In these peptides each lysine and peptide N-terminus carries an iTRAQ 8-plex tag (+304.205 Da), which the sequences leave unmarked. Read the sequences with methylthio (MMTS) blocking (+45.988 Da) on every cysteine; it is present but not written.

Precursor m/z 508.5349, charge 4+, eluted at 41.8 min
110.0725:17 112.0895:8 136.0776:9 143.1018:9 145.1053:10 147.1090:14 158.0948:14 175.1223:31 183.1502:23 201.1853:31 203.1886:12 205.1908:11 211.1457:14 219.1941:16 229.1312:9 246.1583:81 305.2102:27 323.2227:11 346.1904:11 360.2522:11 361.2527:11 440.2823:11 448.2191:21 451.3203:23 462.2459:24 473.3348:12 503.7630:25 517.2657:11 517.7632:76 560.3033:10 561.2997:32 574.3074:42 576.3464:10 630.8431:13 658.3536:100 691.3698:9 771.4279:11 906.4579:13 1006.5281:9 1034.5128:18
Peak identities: 158.0948 -> y1-17, 175.1223 -> y1, 183.1502 -> int LP-28, 211.1457 -> int LP, 229.1312 -> y2-17, 246.1583 -> y2, 346.1904 -> b3^2+, 448.2191 -> y4, 517.7632 -> b7^2+, 561.2997 -> y5, 574.3074 -> b8^2+, 576.3464 -> b2, 630.8431 -> b9^2+, 658.3536 -> y6, 691.3698 -> b3, 771.4279 -> y7, 906.4579 -> b6, 1006.5281 -> a7, 1034.5128 -> b7
Putative peptide: RDDGTGQLLLPLSDAR
Confidence: 99%
Alternative assignments: none found
Monoisotopic mass: 2030.1063 Da | Share of listed intensity explained: 63% | Protein: Plectin (PLEC, Q15149) | Position in protein: 4003-4018

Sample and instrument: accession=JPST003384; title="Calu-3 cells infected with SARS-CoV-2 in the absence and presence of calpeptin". This one is from Homo sapiens. Experimental condition: strain: Calu-3; material: cells. Protein cleavage by trypsin. Which instrument? TripleTOF 5600.